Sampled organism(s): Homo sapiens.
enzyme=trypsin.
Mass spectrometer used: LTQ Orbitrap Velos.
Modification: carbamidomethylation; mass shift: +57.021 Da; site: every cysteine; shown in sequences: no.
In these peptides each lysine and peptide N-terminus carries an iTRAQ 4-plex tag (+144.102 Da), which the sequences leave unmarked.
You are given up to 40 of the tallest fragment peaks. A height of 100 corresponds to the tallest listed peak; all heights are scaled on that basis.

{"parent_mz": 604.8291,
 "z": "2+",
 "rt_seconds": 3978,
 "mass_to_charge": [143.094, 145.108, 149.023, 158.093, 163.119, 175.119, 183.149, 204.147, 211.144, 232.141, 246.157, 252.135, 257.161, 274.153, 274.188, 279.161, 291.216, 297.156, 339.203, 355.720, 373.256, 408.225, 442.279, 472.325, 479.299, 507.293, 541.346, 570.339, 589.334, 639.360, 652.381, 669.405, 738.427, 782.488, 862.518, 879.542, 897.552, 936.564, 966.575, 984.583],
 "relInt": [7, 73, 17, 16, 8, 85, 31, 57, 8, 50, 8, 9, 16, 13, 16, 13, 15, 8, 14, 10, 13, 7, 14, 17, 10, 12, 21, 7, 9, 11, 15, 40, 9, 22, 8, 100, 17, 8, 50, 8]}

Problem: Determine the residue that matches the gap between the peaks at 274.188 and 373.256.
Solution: Difference 99.068, in line with valine (V) (residue mass 99.068).

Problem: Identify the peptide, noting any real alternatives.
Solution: SPLQS[Phospho]VVVR
Probability correct: 99%
Next best: none

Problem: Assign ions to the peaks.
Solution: 879.542 is y8-H3PO4, 175.119 is y1, 145.108 is whole tag, 204.147 is a1, 232.141 is b1, 669.405 is y6-H3PO4, 183.149 is internal PL-CO, 782.488 is y7-H3PO4, 541.346 is y5-H3PO4, 472.325 is y4, 257.161 is y2-NH3, 274.188 is y2, 158.093 is y1-NH3, 442.279 is b3, 339.203 is internal PLQ, 373.256 is y3, 639.360 is b5-H3PO4, 738.427 is b6-H3PO4, 211.144 is internal PL, 936.564 is b8-H3PO4, 570.339 is b4

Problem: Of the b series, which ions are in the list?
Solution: b1, b3 and b4.

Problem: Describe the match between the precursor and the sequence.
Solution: That is an error of -0.9 ppm, since the calculated m/z is 604.8297.